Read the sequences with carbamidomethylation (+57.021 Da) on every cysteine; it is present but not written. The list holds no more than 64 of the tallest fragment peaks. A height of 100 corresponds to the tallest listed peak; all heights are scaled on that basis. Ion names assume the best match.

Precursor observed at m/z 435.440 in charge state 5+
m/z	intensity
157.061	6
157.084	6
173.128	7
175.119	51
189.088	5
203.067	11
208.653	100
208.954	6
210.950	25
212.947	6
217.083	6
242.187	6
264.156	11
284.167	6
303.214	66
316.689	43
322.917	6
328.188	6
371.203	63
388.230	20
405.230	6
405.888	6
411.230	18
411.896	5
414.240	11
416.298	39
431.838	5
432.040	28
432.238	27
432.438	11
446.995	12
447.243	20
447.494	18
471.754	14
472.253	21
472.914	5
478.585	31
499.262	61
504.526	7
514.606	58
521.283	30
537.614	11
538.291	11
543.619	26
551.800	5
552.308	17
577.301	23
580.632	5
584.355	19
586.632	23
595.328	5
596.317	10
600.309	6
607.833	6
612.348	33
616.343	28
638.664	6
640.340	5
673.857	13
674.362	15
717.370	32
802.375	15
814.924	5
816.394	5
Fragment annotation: y2 at 303.214, y3 at 416.298, y3²⁺ at 208.653, y5²⁺ at 316.689, precursor-H2O⁵⁺ at 431.838, precursor-NH3⁵⁺ at 432.040, precursor-NH3⁵⁺ M+1 at 432.238, precursor-NH3⁵⁺ M+2 at 432.438
Best match: ILPDGLANIMKM[+15.9949]LDESIRK 0.35 / ILPDGLANIM[+15.9949]KMLDESIRK 0.25
Measured neutral mass: 2172.164 Da

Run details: Enzyme: trypsin. Recorded on Q Exactive.